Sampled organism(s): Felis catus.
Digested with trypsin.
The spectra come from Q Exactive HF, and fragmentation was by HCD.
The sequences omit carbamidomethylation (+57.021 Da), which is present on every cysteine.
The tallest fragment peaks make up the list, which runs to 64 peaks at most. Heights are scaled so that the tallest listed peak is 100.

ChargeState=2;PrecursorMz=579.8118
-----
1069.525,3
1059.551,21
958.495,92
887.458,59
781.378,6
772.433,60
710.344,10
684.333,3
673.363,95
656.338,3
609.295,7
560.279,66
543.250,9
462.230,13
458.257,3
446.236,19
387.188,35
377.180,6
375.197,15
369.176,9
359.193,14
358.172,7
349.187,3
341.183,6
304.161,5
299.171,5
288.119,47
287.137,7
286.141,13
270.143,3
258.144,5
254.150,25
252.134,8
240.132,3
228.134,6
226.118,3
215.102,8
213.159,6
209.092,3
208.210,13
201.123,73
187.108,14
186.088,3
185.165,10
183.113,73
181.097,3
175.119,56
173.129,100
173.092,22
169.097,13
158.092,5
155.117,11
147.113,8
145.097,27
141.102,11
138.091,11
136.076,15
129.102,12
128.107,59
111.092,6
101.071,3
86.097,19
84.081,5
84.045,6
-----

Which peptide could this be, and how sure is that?
VTADVINAAER
Probability correct: 0.99
Lower-ranked matches: -

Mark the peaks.
175.119 [y1] | 304.161 [y2] | 375.197 [y3] | 446.236 [y4] | 560.279 [y5] | 673.363 [y6] | 772.433 [y7] | 887.458 [y8] | 958.495 [y9] | 1059.551 [y10] | 201.123 [b2] | 387.188 [b4] | 158.092 [y1-NH3] | 287.137 [y2-NH3] | 358.172 [y3-NH3] | 543.250 [y5-NH3] | 656.338 [y6-NH3] | 183.113 [b2-H2O] | 254.150 [b3-H2O] | 369.176 [b4-H2O] | 173.129 [a2] | 359.193 [a4] | 145.097 [internal-TA-CO] | 173.092 [internal-TA] | 185.165 [internal-VI-CO] | 186.088 [internal-NA] | 187.108 [internal-DV-CO] | 213.159 [internal-VI] | 215.102 [internal-DV] | 228.134 [internal-IN] | 286.141 [internal-ADV] | 288.119 [internal-TAD] | 299.171 [internal-INA] | 84.045 [immonium E-H2O] | 86.097 [immonium L/I]

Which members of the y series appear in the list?
y1, y2, y3, y4, y5, y6, y7, y8, y9 and y10.